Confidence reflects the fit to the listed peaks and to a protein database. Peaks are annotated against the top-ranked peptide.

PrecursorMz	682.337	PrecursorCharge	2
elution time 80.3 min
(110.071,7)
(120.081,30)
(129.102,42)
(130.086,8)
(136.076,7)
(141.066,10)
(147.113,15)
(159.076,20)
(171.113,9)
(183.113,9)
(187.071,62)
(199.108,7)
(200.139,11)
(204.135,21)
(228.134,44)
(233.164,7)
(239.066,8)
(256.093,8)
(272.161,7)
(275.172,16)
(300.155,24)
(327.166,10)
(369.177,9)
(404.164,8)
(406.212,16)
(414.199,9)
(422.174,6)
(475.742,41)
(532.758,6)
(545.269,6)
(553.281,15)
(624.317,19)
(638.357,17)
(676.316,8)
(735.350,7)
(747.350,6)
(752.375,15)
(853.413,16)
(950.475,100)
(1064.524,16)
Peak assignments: y1 (147.113); y2 (204.135); y3 (275.172); y4 (406.212); y5 (553.281); y6 (624.317); y7 (752.375); y9 (950.475); y9++ (475.742); y10 (1064.524); y10++ (532.758); b2 (187.071); b3 (300.155); b4 (414.199); y1-H2O (129.102); y1-NH3 (130.086); y7-NH3 (735.350); a2 (159.076); a3 (272.161); internal PT-CO (171.113); internal PT (199.108); internal LN-CO (200.139); internal LN (228.134); internal PTQ (327.166); internal PTQAF (545.269); internal PTQAFM (676.316); Imm-F (120.081)
Call: GQ[Deamidated]LNPTQAFMAGK, 98%
PTMs: deamidation on Q2 | Taxon: Nematostella vectensis | Measured neutral mass: 1362.659 Da

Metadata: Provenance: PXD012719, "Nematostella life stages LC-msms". organism=Nematostella vectensis. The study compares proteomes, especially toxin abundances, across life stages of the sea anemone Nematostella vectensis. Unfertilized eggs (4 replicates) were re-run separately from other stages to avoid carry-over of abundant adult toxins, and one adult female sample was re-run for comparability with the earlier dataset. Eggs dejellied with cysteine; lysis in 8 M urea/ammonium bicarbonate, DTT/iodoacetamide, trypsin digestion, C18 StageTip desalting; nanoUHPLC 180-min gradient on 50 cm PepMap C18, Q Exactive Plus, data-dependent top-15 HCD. The protease used was trypsin. Fragmentation technique: HCD.